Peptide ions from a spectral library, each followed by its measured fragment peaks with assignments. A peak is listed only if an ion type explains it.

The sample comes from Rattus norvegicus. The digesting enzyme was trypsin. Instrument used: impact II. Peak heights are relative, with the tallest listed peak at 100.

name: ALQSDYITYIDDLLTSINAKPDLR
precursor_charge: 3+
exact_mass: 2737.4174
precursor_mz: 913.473
masses: [185.129, 216.098, 237.123, 249.158, 265.118, 277.154, 279.095, 288.202, 313.186, 331.126, 344.143, 360.189, 366.130, 378.202, 392.179, 400.218, 479.211, 494.185, 500.280, 507.207, 515.243, 628.376, 660.298, 678.312, 699.411, 813.454, 926.538, 1013.563, 1114.616, 1227.703, 1340.789, 1455.822, 1570.841, 1948.026]
heights: [24, 20, 18, 19, 16, 16, 11, 83, 42, 33, 34, 21, 29, 15, 8, 11, 13, 23, 100, 18, 24, 28, 15, 22, 26, 54, 39, 70, 93, 58, 20, 15, 43, 25]
assignment: ["b2", "int QS", "int TY-CO", "int YI-CO", "int TY", "int YI", "int DY", "y2", "b3", "int QSD", "int IDD", "int YIT-H2O", "int SDY", "int YIT", "int DYI", "b4", "int SDYI", "int QSDY", "y4", "int YIDD", "b5", "y5", "b6-H2O", "b6", "y6", "y7", "y8", "y9", "y10", "y11", "y12", "y13", "y14", "y17"]
Match probability: 99%